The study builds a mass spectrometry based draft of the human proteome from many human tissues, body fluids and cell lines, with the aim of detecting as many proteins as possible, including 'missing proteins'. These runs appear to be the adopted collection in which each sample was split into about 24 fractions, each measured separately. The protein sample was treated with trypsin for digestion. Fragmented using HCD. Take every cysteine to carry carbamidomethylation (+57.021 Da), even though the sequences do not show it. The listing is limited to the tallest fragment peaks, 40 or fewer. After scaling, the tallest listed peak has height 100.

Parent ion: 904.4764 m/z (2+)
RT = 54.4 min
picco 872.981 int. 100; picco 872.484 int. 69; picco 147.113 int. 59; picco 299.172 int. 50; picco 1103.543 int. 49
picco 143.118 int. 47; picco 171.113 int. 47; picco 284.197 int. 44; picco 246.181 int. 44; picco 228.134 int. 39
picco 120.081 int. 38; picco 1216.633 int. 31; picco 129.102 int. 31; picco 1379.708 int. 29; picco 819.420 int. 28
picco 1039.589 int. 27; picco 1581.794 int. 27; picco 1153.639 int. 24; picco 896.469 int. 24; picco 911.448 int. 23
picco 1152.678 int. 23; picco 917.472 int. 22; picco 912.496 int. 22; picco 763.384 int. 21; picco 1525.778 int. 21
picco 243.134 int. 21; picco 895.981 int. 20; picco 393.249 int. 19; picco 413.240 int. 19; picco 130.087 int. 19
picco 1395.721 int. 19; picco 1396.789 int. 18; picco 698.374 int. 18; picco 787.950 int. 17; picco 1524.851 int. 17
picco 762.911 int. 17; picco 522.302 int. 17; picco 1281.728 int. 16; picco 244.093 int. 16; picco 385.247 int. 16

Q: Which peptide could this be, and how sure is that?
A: GLLENELKLM[+15.9949]EEFVK (very strong, 99%)

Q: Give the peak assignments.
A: 872.981: p-64^2+ M+1, 872.484: p-64^2+, 147.113: y1, 143.118: a2, 171.113: b2, 284.197: b3, 246.181: y2, 120.081: immonium F, 129.102: y1-18, 819.420: y13^2+, 911.448: y7, 393.249: y3, 413.240: b4, 130.087: y1-17, 1395.721: y11, 385.247: a4

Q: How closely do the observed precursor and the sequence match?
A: Using the theoretical m/z of 904.4791, one obtains an error of -3.0 ppm.

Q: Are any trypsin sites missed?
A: Missed cleavages: 1; C-terminal to K8.

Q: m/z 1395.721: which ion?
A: Ion y11 is the peak at m/z 1395.721: the last 11 residues (NELKLMEEFVK), charge 1+.